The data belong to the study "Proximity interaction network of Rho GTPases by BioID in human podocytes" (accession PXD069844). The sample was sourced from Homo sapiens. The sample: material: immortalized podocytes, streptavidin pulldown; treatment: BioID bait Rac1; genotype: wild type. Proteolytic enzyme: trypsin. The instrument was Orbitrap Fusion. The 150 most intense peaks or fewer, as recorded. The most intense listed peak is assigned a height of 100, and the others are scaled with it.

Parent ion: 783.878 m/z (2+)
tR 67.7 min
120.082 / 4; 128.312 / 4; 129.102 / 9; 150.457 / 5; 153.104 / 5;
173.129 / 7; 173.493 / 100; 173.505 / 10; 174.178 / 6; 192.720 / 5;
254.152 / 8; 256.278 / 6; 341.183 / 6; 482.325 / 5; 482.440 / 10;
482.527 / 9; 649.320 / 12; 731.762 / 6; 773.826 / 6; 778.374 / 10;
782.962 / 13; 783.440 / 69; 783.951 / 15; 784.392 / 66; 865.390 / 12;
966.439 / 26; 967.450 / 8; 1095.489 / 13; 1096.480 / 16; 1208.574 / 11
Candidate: ASLSLETSESSQEAK (prob. 0.90)
Modifications: none | Molecular formula: C63H107N17O29 | Theoretical neutral mass: 1565.7421 Da | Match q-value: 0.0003 | Source protein: Inositol hexakisphosphate kinase 1 (IP6K1, Q92551) | Protein positions: 136-150 | Taxon: Homo sapiens | Order not fixed by the main ion series: A1-S4, S8-E9, S10-K15
Labelled peaks: y6 = 649.320, y8 = 865.390, y9 = 966.439, y10 = 1095.489, y11 = 1208.574, y1-H2O = 129.102, b3-H2O = 254.152, b4-H2O = 341.183, y9 iso1 = 967.450